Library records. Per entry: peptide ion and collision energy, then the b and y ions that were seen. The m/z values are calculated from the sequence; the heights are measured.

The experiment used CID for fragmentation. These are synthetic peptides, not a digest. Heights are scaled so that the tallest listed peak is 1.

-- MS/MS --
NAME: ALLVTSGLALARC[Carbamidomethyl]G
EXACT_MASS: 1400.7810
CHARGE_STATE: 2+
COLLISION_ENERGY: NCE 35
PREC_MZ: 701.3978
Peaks
1217.67 0.022 y12
1166.73 1.000 b12
1104.58 0.119 y11
1010.62 0.532 b11
1005.51 0.343 y10
939.59 0.470 b10
904.47 0.217 y9
826.50 0.380 b9
817.43 0.271 y8
760.41 0.124 y7
755.47 0.221 b8
665.88 0.010 y13(2+)
663.88 0.377 b13(2+)
647.33 0.432 y6
642.38 0.073 b7
609.34 0.123 y12(2+)
585.36 0.092 b6
583.87 0.419 b12(2+)
576.29 0.410 y5
552.80 0.030 y11(2+)
503.26 0.006 y10(2+)
498.33 0.074 b5
463.21 0.693 y4
409.22 0.005 y8(2+)
397.28 0.086 b4
392.17 0.652 y3
298.21 0.094 b3
236.07 0.272 y2

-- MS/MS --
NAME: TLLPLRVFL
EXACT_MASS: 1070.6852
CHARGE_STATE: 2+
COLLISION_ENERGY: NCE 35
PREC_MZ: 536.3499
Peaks
940.60 0.086 b8
857.56 0.328 y7
793.53 0.127 b7
744.48 1.000 y6
694.46 0.019 b6
647.42 0.011 y5
485.83 0.004 y8(2+)
470.80 0.357 b8(2+)
429.28 0.405 y7(2+)
425.28 0.009 b4
397.27 0.011 b7(2+)
378.24 0.010 y3
372.74 0.117 y6(2+)
328.22 0.323 b3
324.22 0.001 y5(2+)
279.17 0.083 y2
215.14 0.379 b2

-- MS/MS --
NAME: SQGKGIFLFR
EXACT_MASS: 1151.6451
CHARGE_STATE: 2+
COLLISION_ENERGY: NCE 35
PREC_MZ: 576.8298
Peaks
1065.62 0.001 y9
978.54 0.039 b9
937.56 0.538 y8
880.54 0.093 y7
831.47 0.041 b8
752.45 1.000 y6
718.39 0.036 b7
695.42 0.139 y5
582.34 0.264 y4
571.32 0.037 b6
533.31 0.052 y9(2+)
489.77 0.003 b9(2+)
469.28 0.334 y8(2+)
458.24 0.041 b5
440.77 0.101 y7(2+)
435.27 0.089 y3
416.24 0.002 b8(2+)
401.21 0.038 b4
376.73 0.001 y6(2+)
348.22 0.061 y5(2+)
322.19 0.086 y2
286.16 0.001 b6(2+)
273.12 0.058 b3
216.10 0.126 b2
175.12 0.033 y1

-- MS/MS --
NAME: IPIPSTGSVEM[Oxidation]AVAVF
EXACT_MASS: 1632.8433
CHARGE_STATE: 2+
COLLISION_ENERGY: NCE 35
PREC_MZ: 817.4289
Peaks
1520.77 0.002 y15
1468.77 0.003 b15
1369.70 0.900 b14
1310.63 0.198 y13
1298.67 1.000 b13
1213.58 0.010 y12
1199.60 0.321 b12
1128.56 0.082 b11
1126.54 0.030 y11
1025.50 0.025 y10
981.53 0.116 b10
968.48 0.024 y9
881.44 0.046 y8
852.48 0.120 b9
782.38 0.092 y7
753.41 0.074 b8
666.38 0.051 b7
653.33 0.139 y6
609.36 0.032 b6
508.31 0.050 b5
506.30 0.027 y5
435.26 0.020 y4
421.28 0.003 b4
336.19 0.221 y3
324.23 0.204 b3
265.15 0.164 y2

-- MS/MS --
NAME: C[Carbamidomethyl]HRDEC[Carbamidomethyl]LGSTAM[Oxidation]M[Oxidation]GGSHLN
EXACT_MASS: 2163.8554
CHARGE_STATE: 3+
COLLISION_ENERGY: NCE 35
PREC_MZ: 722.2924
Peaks
1467.60 0.015 y14
1307.57 0.041 y13
1287.52 0.097 b11
1216.48 0.086 b10
1194.49 0.409 y12
1137.47 0.265 y11
1115.44 0.200 b9
1050.43 0.271 y10
1028.40 0.307 b8
1016.91 0.263 b18(2+)
971.38 0.211 b7
960.37 0.633 b17(2+)
949.39 0.642 y9
934.39 0.221 y17(2+)
891.84 0.357 b16(2+)
878.35 0.785 y8
858.30 0.078 b6
856.34 0.064 y16(2+)
848.32 0.260 b15(2+)
819.81 0.184 b14(2+)
791.30 0.599 b13(2+)
734.30 0.046 y14(2+)
731.31 0.263 y7
698.27 0.892 b5
654.29 0.219 y13(2+)
644.26 1.000 b11(2+)
608.75 0.754 b10(2+)
584.28 0.737 y6
569.24 0.615 y11(2+)
569.22 0.615 b4
558.22 0.483 b9(2+)
527.26 0.307 y5
525.72 0.203 y10(2+)
514.71 0.646 b8(2+)
486.19 0.767 b7(2+)
475.20 0.200 y9(2+)
470.24 0.264 y4
454.20 0.104 b3
429.65 0.327 b6(2+)
383.20 0.135 y3
366.16 0.043 y7(2+)
349.64 0.043 b5(2+)
298.10 0.159 b2
292.64 0.019 y6(2+)
285.12 0.022 b4(2+)
264.13 0.029 y5(2+)
246.14 0.138 y2

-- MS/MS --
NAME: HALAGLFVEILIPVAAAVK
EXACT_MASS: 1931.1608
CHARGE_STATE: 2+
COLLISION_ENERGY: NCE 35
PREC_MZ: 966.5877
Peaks
1786.06 0.056 b18
1724.07 0.075 y17
1615.96 0.031 b16
1610.99 0.142 y16
1544.92 0.081 b15
1539.95 0.156 y15
1482.93 0.120 y14
1473.88 0.097 b14
1374.81 0.045 b13
1369.85 0.414 y13
1277.76 0.736 b12
1222.78 0.511 y12
1164.68 0.814 b11
1123.71 0.640 y11
1051.59 0.494 b10
994.67 0.206 y10
938.51 0.738 b9
893.53 0.250 b18(2+)
881.58 1.000 y9
862.54 0.206 y17(2+)
809.47 0.641 b8
808.48 0.191 b16(2+)
806.00 0.181 y16(2+)
772.96 0.067 b15(2+)
770.48 0.241 y15(2+)
768.50 0.839 y8
741.97 0.085 y14(2+)
737.45 0.104 b14(2+)
710.40 0.487 b7
655.41 0.802 y7
639.38 0.158 b12(2+)
563.33 0.396 b6
562.36 0.051 y11(2+)
558.36 0.035 y6
526.30 0.069 b10(2+)
459.29 0.102 y5
450.25 0.085 b5
441.29 0.054 y9(2+)
393.22 0.115 b4
388.26 0.008 y4
322.19 0.034 b3
317.22 0.037 y3

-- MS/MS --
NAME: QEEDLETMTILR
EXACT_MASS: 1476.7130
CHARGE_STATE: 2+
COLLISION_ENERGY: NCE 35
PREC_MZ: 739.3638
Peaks
1349.66 0.170 y11
1303.61 0.425 b11
1220.62 0.203 y10
1190.52 0.268 b10
1091.58 0.098 y9
1077.44 0.148 b9
976.55 0.269 y8
976.39 0.269 b8
845.35 0.251 b7
744.30 0.138 b6
734.42 0.237 y6
675.33 1.000 y11(2+)
633.38 0.241 y5
615.26 0.352 b5
546.29 0.252 y9(2+)
502.33 0.602 y4
502.18 0.602 b4
432.24 0.231 y7(2+)
401.29 0.343 y3
387.15 0.229 b3
288.20 0.301 y2
258.11 0.689 b2

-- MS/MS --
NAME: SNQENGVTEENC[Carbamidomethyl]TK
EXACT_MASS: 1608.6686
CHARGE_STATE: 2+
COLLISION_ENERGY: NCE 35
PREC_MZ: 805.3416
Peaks
1463.57 0.030 b13
1408.60 0.008 y12
1362.52 0.040 b12
1280.54 0.152 y11
1202.49 0.034 b11
1151.50 0.248 y10
1088.45 0.073 b10
1037.46 0.241 y9
980.44 0.092 y8
959.41 0.061 b9
881.37 1.000 y7
830.36 0.040 b8
780.32 0.240 y6
729.32 0.151 b7
704.80 0.251 y12(2+)
651.28 0.251 y5
640.77 0.006 y11(2+)
630.25 0.018 b6
576.25 0.003 y10(2+)
573.23 0.052 b5
522.23 0.206 y4
519.23 0.002 y9(2+)
459.18 0.091 b4
441.19 0.009 y7(2+)
408.19 0.055 y3
330.14 0.029 b3
248.16 0.025 y2

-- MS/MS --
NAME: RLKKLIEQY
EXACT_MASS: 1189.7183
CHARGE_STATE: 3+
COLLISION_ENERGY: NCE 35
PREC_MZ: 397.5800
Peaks
881.59 0.001 b7
793.45 0.001 y6
752.55 0.002 b6
665.35 0.002 y5
639.47 0.002 b5
552.27 0.003 y4
526.38 0.004 b4
517.82 0.001 y8(2+)
505.33 1.000 b8(2+)
461.27 0.001 y7(2+)
441.30 0.105 b7(2+)
439.18 0.006 y3
398.29 0.001 b3
376.78 0.381 b6(2+)
320.24 0.027 b5(2+)
310.14 0.012 y2
270.19 0.006 b2
263.69 0.011 b4(2+)
182.08 0.171 y1

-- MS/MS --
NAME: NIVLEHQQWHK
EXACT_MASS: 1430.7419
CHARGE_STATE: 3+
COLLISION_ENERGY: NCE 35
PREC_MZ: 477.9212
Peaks
1148.58 0.001 b9
1105.55 0.001 y8
992.47 0.003 y7
962.51 0.001 b8
863.43 0.011 y6
834.45 0.002 b7
726.37 0.035 y5
706.39 0.009 b6
659.36 0.210 y10(2+)
602.81 0.113 y9(2+)
598.31 0.020 y4
574.80 0.012 b9(2+)
569.33 0.014 b5
496.74 0.200 y7(2+)
470.25 0.027 y3
440.29 0.266 b4
432.22 0.052 y6(2+)
417.73 0.013 b7(2+)
363.69 0.045 y5(2+)
353.70 0.005 b6(2+)
327.20 0.281 b3
299.66 0.018 y4(2+)
284.17 0.014 y2
228.13 1.000 b2
147.11 0.015 y1

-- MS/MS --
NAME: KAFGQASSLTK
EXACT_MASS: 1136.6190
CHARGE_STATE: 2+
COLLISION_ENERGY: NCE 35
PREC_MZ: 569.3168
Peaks
1009.53 0.948 y10
991.52 0.306 b10
938.49 1.000 y9
890.47 0.279 b9
791.43 0.547 y8
777.39 0.071 b8
734.40 0.094 y7
690.36 0.059 b7
606.35 0.286 y6
603.32 0.077 b6
535.31 0.184 y5
532.29 0.052 b5
505.27 0.016 y10(2+)
496.26 0.086 b10(2+)
469.75 0.032 y9(2+)
448.28 0.097 y4
445.74 0.006 b9(2+)
404.23 0.073 b4
396.22 0.004 y8(2+)
389.20 0.010 b8(2+)
361.24 0.041 y3
347.21 0.051 b3
345.68 0.001 b7(2+)
302.17 0.013 b6(2+)
268.16 0.001 y5(2+)
266.65 0.004 b5(2+)
248.16 0.161 y2
200.14 0.074 b2

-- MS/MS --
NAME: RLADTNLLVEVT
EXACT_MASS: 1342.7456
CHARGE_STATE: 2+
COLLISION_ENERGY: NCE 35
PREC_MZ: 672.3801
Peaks
1224.69 0.010 b11
1187.65 0.001 y11
1125.63 0.061 b10
1074.57 0.005 y10
1003.53 0.004 y9
996.58 0.066 b9
897.52 0.029 b8
888.50 0.007 y8
787.46 0.008 y7
784.43 0.023 b7
612.85 1.000 b11(2+)
563.32 0.324 b10(2+)
560.33 0.022 y5
557.30 0.009 b5
498.80 0.052 b9(2+)
456.26 0.016 b4
449.26 0.036 b8(2+)
447.24 0.017 y4
348.18 0.017 y3
341.23 0.006 b3
336.18 0.002 b6(2+)
270.19 0.005 b2
219.13 0.015 y2